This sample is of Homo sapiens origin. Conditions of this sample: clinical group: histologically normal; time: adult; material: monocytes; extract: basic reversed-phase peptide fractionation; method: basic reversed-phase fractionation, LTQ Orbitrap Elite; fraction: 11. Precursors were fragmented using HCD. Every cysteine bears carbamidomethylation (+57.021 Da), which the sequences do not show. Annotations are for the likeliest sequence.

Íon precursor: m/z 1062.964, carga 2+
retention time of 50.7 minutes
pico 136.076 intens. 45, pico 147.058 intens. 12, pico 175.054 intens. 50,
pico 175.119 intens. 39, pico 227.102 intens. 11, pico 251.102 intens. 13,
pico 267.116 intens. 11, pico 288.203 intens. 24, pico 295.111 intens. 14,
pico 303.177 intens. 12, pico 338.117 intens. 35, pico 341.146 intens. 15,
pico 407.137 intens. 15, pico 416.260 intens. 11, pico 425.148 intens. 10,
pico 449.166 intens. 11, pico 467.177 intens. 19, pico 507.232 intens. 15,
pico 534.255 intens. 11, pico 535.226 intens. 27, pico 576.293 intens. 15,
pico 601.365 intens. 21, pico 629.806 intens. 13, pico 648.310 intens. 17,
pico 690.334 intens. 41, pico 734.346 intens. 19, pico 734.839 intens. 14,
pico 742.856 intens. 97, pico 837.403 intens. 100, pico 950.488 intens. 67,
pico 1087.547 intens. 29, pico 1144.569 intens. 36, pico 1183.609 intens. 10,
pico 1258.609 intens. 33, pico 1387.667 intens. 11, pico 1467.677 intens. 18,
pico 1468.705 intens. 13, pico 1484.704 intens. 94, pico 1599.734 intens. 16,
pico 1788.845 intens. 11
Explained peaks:
* 136.076 = imm. Y
* 147.058 = a1
* 175.054 = b1
* 175.119 = y1
* 227.102 = int(PE)
* 251.102 = int(YS)
* 303.177 = y2
* 338.117 = b2
* 341.146 = int(PEN)
* 407.137 = b3-H2O
* 416.260 = y3
* 425.148 = b3
* 467.177 = int(YSTD)
* 535.226 = int(PENGH)
* 576.293 = y4
* 629.806 = y10 2+
* 648.310 = int(PENGHI)
* 690.334 = y5
* 734.346 = y12-NH3 2+
* 742.856 = y12 2+
* 837.403 = y6
* 950.488 = y7
* 1087.547 = y8
* 1144.569 = y9
* 1258.609 = y10
* 1467.677 = y12-NH3
* 1484.704 = y12
* 1599.734 = y13
Proposed peptide: [+43.0058]-MYSTDPENGHIFNCIQR (99%)
PTMs: carbamylation on the N-terminus
Theoretical neutral mass: 2123.9153 Da
Bond coverage: 15 of 16
Protein match: Glutathione S-transferase 3, mitochondrial (MGST3, O14880)
Position in protein: 43-59
Measured neutral mass: 2123.913 Da